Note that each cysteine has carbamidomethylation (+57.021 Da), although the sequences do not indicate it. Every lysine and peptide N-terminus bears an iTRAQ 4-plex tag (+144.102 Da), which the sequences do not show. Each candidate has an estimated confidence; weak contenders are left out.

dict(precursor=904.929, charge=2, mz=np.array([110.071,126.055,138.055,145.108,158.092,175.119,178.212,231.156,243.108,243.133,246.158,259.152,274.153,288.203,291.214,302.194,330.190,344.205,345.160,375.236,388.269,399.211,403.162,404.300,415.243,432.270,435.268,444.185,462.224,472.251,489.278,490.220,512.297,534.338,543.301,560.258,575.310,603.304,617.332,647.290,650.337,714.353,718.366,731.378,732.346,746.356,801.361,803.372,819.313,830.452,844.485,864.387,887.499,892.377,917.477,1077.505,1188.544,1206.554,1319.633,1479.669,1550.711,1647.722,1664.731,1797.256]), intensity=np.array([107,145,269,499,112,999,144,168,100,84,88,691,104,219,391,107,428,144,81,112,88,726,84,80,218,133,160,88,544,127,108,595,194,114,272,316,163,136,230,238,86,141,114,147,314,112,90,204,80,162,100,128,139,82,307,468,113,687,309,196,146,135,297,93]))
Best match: NACIECSVNQNSIR
Chance of being right: 99%
Monoisotopic mass: 1807.8427 Da | Explained intensity: 62% | Source protein: Ataxin-10 (Atxn10, P28658) | Residues: 90-103 | Species: Mus musculus | Neutral mass: 1807.843 Da | Order taken from the database: none
Annotated peaks: y1 = 175.119 | b1 = 259.152 | y10 = 1206.554 | b3 = 490.220 | a3 = 462.224 | whole tag = 145.108 | y9 = 1077.505 | b2 = 330.190 | b5 = 732.346 | y11 = 1319.633 | y8 = 917.477 | y5 = 617.332 | y2 = 288.203 | y12 = 1479.669 | a1 = 231.156 | a4 = 575.310 | y7 = 830.452 | y6 = 731.378 | y13 = 1550.711 | y6-NH3 = 714.353 | b4 = 603.304 | a6 = 864.387 | y4-NH3 = 472.251 | y10-H2O = 1188.544 | y3 = 375.236 | y1-NH3 = 158.092 | y4 = 489.278 | a2 = 302.194 | int(NQ) = 243.108 | int(NQNS) = 444.185 | int(IE) = 243.133 | int(CIE) = 403.162 | b6 = 892.377 | int(ACI) = 345.160

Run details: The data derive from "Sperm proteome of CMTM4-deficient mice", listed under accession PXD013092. The origin of the sample is Mus musculus. Recorded for this sample: material: sperm; itraq mix: Cmtm4 knockout and wild type. Digest: trypsin. Analysis was carried out on Q Exactive.